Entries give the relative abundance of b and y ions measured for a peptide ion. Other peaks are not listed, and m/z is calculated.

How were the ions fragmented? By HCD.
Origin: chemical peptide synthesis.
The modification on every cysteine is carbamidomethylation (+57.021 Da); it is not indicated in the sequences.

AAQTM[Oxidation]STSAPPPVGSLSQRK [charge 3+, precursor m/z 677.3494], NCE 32
583.338:100.0 (y11^2); 534.812:41.2 (y10^2); 971.563:31.5 (y9); 1068.616:27.6 (y10); 1165.669:23.7 (y11); 775.442:18.2 (y7)
756.412:13.7 (y15^2); 486.285:11.0 (y9^2); 880.454:10.2 (y17^2); 618.857:8.8 (y12^2); 143.081:8.4 (b2); 662.373:8.1 (y13^2)
874.510:6.8 (y8); 271.140:6.7 (b3); 712.896:6.4 (y14^2); 829.930:6.1 (y16^2); 372.188:5.2 (b4); 518.305:4.9 (y4)
865.372:3.9 (b9); 519.223:3.0 (b5); 718.421:2.8 (y6); 794.335:2.3 (b8); 388.225:2.0 (y7^2); 147.113:1.9 (y1)
631.389:1.8 (y5); 707.303:1.6 (b7); 944.483:1.4 (y18^2); 1236.706:1.3 (y12); 606.255:1.3 (b6); 431.272:1.1 (y3)
1323.738:1.0 (y13)

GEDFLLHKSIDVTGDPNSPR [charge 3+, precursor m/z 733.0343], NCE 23
570.299:100.0 (y5); 814.402:86.0 (b15^2); 742.348:74.4 (y7); 728.378:67.3 (b13^2); 843.396:66.1 (y8); 677.854:60.4 (b12^2)
628.320:57.6 (b11^2); 761.884:31.2 (y14^2); 818.426:23.5 (y15^2); 570.806:23.4 (b10^2); 1057.491:20.1 (y10); 942.464:19.5 (y9)
693.355:17.7 (y13^2); 685.326:17.4 (y6); 756.888:16.9 (b14^2); 302.098:16.0 (b3); 874.968:13.3 (y16^2); 187.071:11.1 (b2)
562.251:11.0 (b5); 285.653:9.8 (y5^2); 422.201:9.0 (y8^2); 514.264:8.4 (b9^2); 1006.016:8.3 (y18^2); 449.167:8.3 (b4)
675.335:7.5 (b6); 812.394:6.3 (b7); 272.172:5.4 (y2); 175.119:5.1 (y1); 948.502:4.4 (y17^2); 471.736:3.9 (y9^2)
963.466:3.6 (b18^2); 1255.632:3.4 (b11); 940.489:3.2 (b8); 1354.700:3.0 (b12); 1170.575:2.6 (y11); 585.791:2.6 (y11^2)
343.167:1.8 (y6^2); 136.589:1.1 (y2^2)

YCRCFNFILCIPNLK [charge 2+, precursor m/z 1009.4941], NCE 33
471.293:100.0 (y4); 1547.696:32.2 (b11); 1434.612:26.9 (b10); 1161.497:21.4 (b8); 581.252:15.7 (b8^2); 1274.581:15.0 (b9)
260.197:15.0 (y2); 1048.413:13.5 (b7); 147.113:10.2 (y1); 584.377:8.6 (y5); 857.491:8.0 (y7); 374.240:7.0 (y3)

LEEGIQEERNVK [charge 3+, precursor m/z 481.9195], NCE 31
601.312:100.0 (y10^2); 665.833:59.2 (y11^2); 536.791:34.8 (y9^2); 243.134:25.4 (b2); 147.113:16.2 (y1); 774.410:11.8 (y6)
902.469:11.2 (y7); 451.738:11.0 (y7^2); 508.280:7.8 (y8^2); 645.368:6.8 (y5); 516.325:4.3 (y4); 649.323:4.0 (b11^2)
1072.575:3.6 (y9); 429.198:3.3 (b4)

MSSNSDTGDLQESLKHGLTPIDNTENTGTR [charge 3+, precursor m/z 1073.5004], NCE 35
1217.576:100.0 (y11); 892.412:75.5 (y8); 1488.729:46.9 (y14); 1318.623:30.2 (y12); 1007.439:28.1 (y9); 1625.788:24.8 (y15)
1299.144:20.1 (y24^2); 175.119:19.0 (y1); 1248.620:18.6 (y23^2); 1042.024:17.9 (y19^2); 1400.173:16.2 (y26^2); 219.080:14.8 (b2)
1162.596:14.0 (y21^2); 877.445:13.0 (y16^2); 813.398:12.5 (y15^2); 977.503:10.9 (y18^2); 1431.707:10.0 (y13); 1106.531:9.6 (b21^2)
1356.657:9.6 (y25^2); 548.279:9.2 (y5); 659.815:7.7 (y12^2); 434.236:7.6 (y4); 778.369:6.8 (y7); 420.155:6.6 (b4)
306.112:6.3 (b3)

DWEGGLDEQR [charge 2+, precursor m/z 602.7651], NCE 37
774.374:100.0 (y7); 903.417:67.8 (y8); 302.114:38.8 (b2); 432.220:36.9 (y3); 303.178:34.6 (y2); 547.247:19.8 (y4)
175.119:18.8 (y1); 717.353:18.2 (y6); 660.331:7.5 (y5); 431.156:2.7 (b3); 488.178:1.0 (b4); 545.199:0.7 (b5)
330.669:0.2 (y5^2)

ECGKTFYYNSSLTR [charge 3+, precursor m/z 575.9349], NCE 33
677.358:100.0 (y6); 563.315:93.0 (y5); 476.283:54.5 (y4); 840.421:37.8 (y7); 389.251:28.1 (y3); 175.119:19.3 (y1)
276.167:15.5 (y2); 1003.484:9.7 (y8); 886.376:8.1 (b7); 290.081:6.8 (b2); 718.862:5.5 (y12^2); 723.313:4.5 (b6)
1150.553:4.3 (y9); 1251.600:4.0 (y10); 575.780:3.7 (y9^2); 576.245:2.8 (b5); 798.877:2.8 (y13^2); 690.351:2.4 (y11^2)
1049.440:1.6 (b8); 475.197:1.6 (b4); 443.692:1.0 (b7^2); 282.161:0.9 (y5^2); 238.645:0.7 (y4^2); 195.129:0.6 (y3^2)
626.304:0.4 (y10^2)

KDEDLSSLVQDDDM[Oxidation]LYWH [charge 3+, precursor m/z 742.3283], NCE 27
888.431:100.0 (b8); 156.077:48.7 (y1); 987.499:45.2 (b9); 1110.420:41.8 (y8); 775.347:41.6 (b7); 342.156:30.2 (y2)
505.219:28.8 (y3); 1238.478:20.2 (y9); 995.393:17.7 (y7); 619.743:15.8 (y9^2); 618.303:13.3 (y4); 880.366:12.2 (y6)
688.315:11.2 (b6); 765.339:11.2 (y5); 601.283:11.2 (b5); 669.277:6.9 (y10^2); 1115.558:5.2 (b10); 488.199:4.2 (b4)
494.253:4.2 (b9^2); 730.823:3.7 (b13^2); 1337.547:3.6 (y10); 444.719:3.5 (b8^2); 555.714:3.4 (y8^2); 804.341:2.6 (b14^2)
373.172:2.1 (b3)

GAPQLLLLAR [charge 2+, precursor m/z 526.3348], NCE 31
462.305:100.0 (y8^2); 698.492:28.2 (y6); 226.119:21.0 (b3); 585.408:16.8 (y5); 472.324:11.2 (y4); 826.551:8.9 (y7)
359.240:6.8 (y3); 175.119:6.1 (y1); 923.604:5.2 (y8); 246.156:3.4 (y2); 467.261:3.4 (b5); 413.779:2.3 (y7^2)

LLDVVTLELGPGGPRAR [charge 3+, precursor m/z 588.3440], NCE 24
768.928:100.0 (y15^2); 661.881:43.3 (y13^2); 612.346:40.7 (y12^2); 711.415:16.3 (y14^2); 227.175:16.3 (b2); 342.202:12.5 (b3)
825.470:9.6 (y16^2); 561.823:9.1 (y11^2); 441.271:8.1 (b4); 505.281:7.7 (y10^2); 384.217:6.4 (y8^2); 440.759:3.8 (y9^2)
540.339:3.4 (b5); 613.353:2.3 (y6); 355.706:1.9 (y7^2); 641.387:1.3 (b6); 883.513:0.5 (b8); 996.598:0.4 (b9)
754.471:0.4 (b7); 767.427:0.2 (y8); 278.669:0.2 (y5^2); 175.119:0.2 (y1); 710.406:0.2 (y7); 759.438:0.1 (b15^2)
556.331:0.1 (y5); 1053.619:0.1 (b10)

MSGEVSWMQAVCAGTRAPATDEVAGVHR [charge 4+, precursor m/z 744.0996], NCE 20
824.062:100.0 (y23^3); 884.431:57.0 (y17^2); 857.085:50.0 (y24^3); 733.025:44.6 (y21^3); 405.144:41.9 (b4); 689.345:41.7 (y20^3)
969.484:33.8 (y19^2); 900.099:28.6 (y25^3); 882.443:28.6 (y8); 919.106:27.9 (y26^3); 219.080:26.3 (b2); 768.898:25.9 (y15^2)
504.212:23.6 (b5); 468.268:22.9 (y4); 795.051:22.8 (y22^3); 804.416:19.8 (y16^2); 948.117:18.1 (y27^3); 1168.509:14.8 (b22^2)
539.305:13.9 (y5); 1033.513:13.8 (y20^2); 589.957:13.2 (y17^3); 1107.460:11.8 (b10); 1099.034:11.7 (y21^2); 175.119:11.3 (y1)
646.659:10.9 (y19^3); 933.760:9.6 (b27^3)

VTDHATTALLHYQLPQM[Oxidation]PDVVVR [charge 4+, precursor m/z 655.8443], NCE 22
684.404:100.0 (y6); 782.910:78.5 (b14^2); 646.324:55.1 (b17^3); 895.465:44.5 (b16^2); 342.706:30.8 (y6^2); 968.983:17.9 (b17^2)
726.367:17.4 (b13^2); 831.436:12.7 (b15^2); 831.439:12.7 (y7); 528.779:11.4 (y9^2); 597.313:10.4 (b16^3); 416.223:8.4 (y7^2)
472.324:6.8 (y4); 554.626:4.2 (b15^3); 587.351:3.7 (y5); 373.256:3.1 (y3); 580.807:2.4 (b11^2); 1564.812:1.3 (b14)
522.275:1.1 (b14^3); 175.119:0.9 (y1); 201.123:0.9 (b2); 274.187:0.8 (y2)

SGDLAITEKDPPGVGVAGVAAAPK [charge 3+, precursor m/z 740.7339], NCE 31
595.848:100.0 (y14^2); 260.088:85.6 (b3); 684.404:84.3 (y8); 444.209:79.3 (b5); 840.494:77.5 (y10); 244.166:76.2 (y2)
613.367:59.3 (y7); 1190.689:49.1 (y14); 888.996:42.2 (y19^2); 832.454:40.8 (y18^2); 373.172:34.1 (b4); 1030.505:29.4 (b10)
557.293:27.8 (b6); 924.515:27.1 (y20^2); 658.341:26.3 (b7); 1093.636:24.9 (y13); 315.203:20.4 (y3); 457.277:17.7 (y5)
547.322:17.2 (y13^2); 717.409:15.5 (y16^2); 783.472:14.7 (y9); 996.584:12.9 (y12); 147.113:11.1 (y1); 719.365:10.7 (b15^2)
386.240:10.4 (y4); 145.061:10.2 (b2); 641.320:9.5 (b13^2); 1281.632:9.1 (b13); 781.930:8.6 (y17^2); 1127.558:7.5 (b11)
1305.716:7.5 (y15); 556.345:7.5 (y6); 1437.722:7.2 (b15); 564.283:6.1 (b11^2); 915.478:6.1 (b9); 787.383:6.1 (b8)
882.462:5.9 (b19^2); 690.854:5.7 (b14^2); 515.756:5.6 (b10^2); 939.562:5.5 (y11); 653.362:4.9 (y15^2); 1380.701:4.5 (b14)
768.899:3.5 (b16^2); 804.417:3.4 (b17^2); 612.809:3.2 (b12^2); 392.240:2.8 (y9^2)